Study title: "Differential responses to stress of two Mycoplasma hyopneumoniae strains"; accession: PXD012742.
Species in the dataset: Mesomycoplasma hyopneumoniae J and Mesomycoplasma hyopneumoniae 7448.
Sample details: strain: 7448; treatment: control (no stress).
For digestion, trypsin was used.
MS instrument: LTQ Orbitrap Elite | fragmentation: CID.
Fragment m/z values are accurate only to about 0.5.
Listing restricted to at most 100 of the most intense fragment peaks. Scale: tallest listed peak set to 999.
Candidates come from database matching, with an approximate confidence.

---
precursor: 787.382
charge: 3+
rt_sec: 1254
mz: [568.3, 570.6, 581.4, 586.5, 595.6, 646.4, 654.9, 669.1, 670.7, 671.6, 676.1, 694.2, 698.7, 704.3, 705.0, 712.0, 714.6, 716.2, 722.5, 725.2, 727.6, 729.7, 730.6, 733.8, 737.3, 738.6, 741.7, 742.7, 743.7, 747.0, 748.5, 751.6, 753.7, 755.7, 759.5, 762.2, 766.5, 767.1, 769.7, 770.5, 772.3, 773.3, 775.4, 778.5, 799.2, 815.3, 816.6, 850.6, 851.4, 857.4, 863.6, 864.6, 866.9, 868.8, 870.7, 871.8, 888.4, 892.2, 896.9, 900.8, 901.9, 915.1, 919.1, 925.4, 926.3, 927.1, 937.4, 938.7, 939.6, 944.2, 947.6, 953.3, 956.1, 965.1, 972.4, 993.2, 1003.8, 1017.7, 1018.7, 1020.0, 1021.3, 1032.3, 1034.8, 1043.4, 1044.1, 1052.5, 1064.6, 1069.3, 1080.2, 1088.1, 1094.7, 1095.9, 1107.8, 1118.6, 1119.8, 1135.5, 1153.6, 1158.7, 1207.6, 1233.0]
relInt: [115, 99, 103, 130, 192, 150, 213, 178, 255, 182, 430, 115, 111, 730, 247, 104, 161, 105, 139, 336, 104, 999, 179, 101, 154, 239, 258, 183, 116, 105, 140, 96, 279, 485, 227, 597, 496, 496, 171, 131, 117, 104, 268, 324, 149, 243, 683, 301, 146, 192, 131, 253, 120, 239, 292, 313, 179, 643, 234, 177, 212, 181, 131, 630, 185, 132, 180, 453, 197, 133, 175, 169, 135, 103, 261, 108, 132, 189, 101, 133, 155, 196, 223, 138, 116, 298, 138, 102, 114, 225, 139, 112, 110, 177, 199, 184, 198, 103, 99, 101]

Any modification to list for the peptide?
No, none to report.

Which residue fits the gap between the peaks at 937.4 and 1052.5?
Gap of 115.1 observed, consistent with residue mass 115.0 for aspartate (D).

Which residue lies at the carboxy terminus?
Lysine, written K.

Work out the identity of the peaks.
850.6 is y7 | 937.4 is y8 +S | 1052.5 is y9 +D | 1153.6 is y10 +T | 915.1 is y16(2+) | 725.2 is y19(3+) +QSK | 646.4 is b6 | 947.6 is b9 +STI | 1094.7 is b10 +F | 1107.8 is b20(2+) | 816.6 is b8-H2O | 851.4 is y7 iso1

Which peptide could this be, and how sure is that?
STQSKNSTIFLTDSPDEAYQK
Assignment confidence: 99%

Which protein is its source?
Tryptophan--tRNA ligase (trpS, Q4A997, Mesomycoplasma hyopneumoniae), residues 202 to 222.

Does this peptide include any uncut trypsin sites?
The count is 1, after K5.